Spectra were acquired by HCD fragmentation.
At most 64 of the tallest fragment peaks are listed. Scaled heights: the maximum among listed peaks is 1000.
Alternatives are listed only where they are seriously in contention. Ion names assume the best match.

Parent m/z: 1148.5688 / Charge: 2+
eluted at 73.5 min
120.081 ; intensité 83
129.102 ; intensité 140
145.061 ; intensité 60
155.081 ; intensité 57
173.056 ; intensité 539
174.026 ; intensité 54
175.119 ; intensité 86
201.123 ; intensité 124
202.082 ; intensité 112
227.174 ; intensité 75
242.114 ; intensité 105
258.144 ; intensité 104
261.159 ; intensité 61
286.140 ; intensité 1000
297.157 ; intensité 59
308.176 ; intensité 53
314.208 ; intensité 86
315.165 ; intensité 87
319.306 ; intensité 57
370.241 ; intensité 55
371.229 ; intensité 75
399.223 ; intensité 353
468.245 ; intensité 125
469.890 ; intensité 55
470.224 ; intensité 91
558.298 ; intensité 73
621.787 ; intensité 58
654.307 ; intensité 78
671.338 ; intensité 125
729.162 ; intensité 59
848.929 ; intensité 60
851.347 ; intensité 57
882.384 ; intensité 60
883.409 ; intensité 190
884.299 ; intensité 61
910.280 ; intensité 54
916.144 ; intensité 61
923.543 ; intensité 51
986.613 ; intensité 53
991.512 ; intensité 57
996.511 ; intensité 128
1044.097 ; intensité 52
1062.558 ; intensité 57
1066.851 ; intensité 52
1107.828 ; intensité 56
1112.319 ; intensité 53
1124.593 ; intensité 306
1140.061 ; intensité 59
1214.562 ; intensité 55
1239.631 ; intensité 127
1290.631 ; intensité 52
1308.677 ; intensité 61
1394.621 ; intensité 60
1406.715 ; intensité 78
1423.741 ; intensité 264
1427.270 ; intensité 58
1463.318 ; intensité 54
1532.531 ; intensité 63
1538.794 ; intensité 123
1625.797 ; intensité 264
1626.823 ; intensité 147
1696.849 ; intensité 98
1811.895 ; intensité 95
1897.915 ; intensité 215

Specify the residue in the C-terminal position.
D, aspartate.

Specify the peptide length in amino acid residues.
Residue count: 20.

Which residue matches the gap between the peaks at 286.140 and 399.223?
Spacing 113.083 -> leucine or isoleucine (L/I), residue mass 113.084.

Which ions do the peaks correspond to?
* 883.409 = y7+
* 996.511 = y8+ +I
* 1124.593 = y9+ +K
* 1239.631 = y10+ +D
* 1423.741 = y12+ +AL
* 1538.794 = y13+ +D
* 1625.797 = y14+ +S
* 1696.849 = y15+ +A
* 848.929 = y15++
* 1897.915 = y17+ +SN
* 1062.558 = y19++ +LI
* 173.056 = b1+ +(carb)-E
* 286.140 = b2+ +L
* 399.223 = b3+ +I
* 671.338 = b6+ +SNA
* 1406.715 = y12-NH3+
* 468.245 = b4-H2O+
* 654.307 = b6-NH3+
* 145.061 = a1+
* 258.144 = a2+
* 371.229 = a3+
* 1140.061 = parent-NH3++
* 201.123 = int(IS)
* 202.082 = int(SN)
* 227.174 = int(LI)
* 297.157 = int(ISN-H2O)
* 314.208 = int(LIS)
* 315.165 = int(ISN)

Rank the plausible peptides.
1. (carb)-ELISNASDALDKIRYESLTD (very strong)

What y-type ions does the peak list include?
y7, y8, y9, y10, y12, y13, y14, y15, y17 and y19.